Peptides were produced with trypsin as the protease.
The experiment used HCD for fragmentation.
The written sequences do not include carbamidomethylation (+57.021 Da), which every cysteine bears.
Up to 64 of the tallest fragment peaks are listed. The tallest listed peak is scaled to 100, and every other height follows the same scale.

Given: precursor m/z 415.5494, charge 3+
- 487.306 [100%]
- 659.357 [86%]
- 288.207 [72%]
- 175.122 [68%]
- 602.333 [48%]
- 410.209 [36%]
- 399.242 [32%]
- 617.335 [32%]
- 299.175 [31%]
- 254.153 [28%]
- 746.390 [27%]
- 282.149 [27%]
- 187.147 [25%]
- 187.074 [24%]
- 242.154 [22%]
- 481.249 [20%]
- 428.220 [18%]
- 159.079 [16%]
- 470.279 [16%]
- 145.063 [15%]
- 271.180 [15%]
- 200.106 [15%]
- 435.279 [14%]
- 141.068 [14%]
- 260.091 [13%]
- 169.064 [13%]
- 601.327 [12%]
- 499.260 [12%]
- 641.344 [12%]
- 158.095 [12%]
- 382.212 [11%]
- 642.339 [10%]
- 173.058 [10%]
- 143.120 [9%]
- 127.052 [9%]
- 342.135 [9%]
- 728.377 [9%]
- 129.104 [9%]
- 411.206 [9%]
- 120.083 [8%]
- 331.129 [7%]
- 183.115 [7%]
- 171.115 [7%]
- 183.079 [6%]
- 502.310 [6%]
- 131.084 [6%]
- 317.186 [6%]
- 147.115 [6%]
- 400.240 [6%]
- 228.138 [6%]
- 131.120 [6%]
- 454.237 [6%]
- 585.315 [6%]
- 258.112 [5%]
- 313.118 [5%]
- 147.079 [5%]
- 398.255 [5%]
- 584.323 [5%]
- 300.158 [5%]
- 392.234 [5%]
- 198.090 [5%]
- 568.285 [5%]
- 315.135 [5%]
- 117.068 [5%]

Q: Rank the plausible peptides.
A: EGLQASGDAQLR 0.99

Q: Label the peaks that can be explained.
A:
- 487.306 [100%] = y4
- 659.357 [86%] = y6
- 288.207 [72%] = y2
- 175.122 [68%] = y1
- 602.333 [48%] = y5
- 410.209 [36%] = b4-18
- 399.242 [32%] = y3-17
- 617.335 [32%] = unassigned
- 299.175 [31%] = internal GLQ
- 254.153 [28%] = unassigned
- 746.390 [27%] = y7
- 282.149 [27%] = b3-18
- 187.147 [25%] = unassigned
- 187.074 [24%] = b2
- 242.154 [22%] = internal LQ
- 481.249 [20%] = b5-18
- 428.220 [18%] = b4
- 159.079 [16%] = a2
- 470.279 [16%] = y4-17
- 145.063 [15%] = internal SG
- 271.180 [15%] = y2-17
- 200.106 [15%] = internal QA
- 435.279 [14%] = unassigned
- 141.068 [14%] = unassigned
- 260.091 [13%] = internal SGD
- 169.064 [13%] = b2-18
- 601.327 [12%] = unassigned
- 499.260 [12%] = b5
- 641.344 [12%] = y6-18
- 158.095 [12%] = y1-17
- 382.212 [11%] = unassigned
- 642.339 [10%] = unassigned
- 173.058 [10%] = internal GD
- 143.120 [9%] = internal GL-28
- 127.052 [9%] = internal SG-18
- 342.135 [9%] = unassigned
- 728.377 [9%] = y7-18
- 129.104 [9%] = unassigned
- 411.206 [9%] = unassigned
- 120.083 [8%] = unassigned
- 331.129 [7%] = internal ASGD
- 183.115 [7%] = unassigned
- 171.115 [7%] = internal GL
- 183.079 [6%] = unassigned
- 502.310 [6%] = unassigned
- 131.084 [6%] = unassigned
- 317.186 [6%] = unassigned
- 147.115 [6%] = unassigned
- 400.240 [6%] = unassigned
- 228.138 [6%] = unassigned
- 131.120 [6%] = unassigned
- 454.237 [6%] = unassigned
- 585.315 [6%] = unassigned
- 258.112 [5%] = unassigned
- 313.118 [5%] = unassigned
- 147.079 [5%] = unassigned
- 398.255 [5%] = y3-18
- 584.323 [5%] = y5-18
- 300.158 [5%] = b3
- 392.234 [5%] = unassigned
- 198.090 [5%] = unassigned
- 568.285 [5%] = b6-18
- 315.135 [5%] = internal DAQ
- 117.068 [5%] = internal SG-28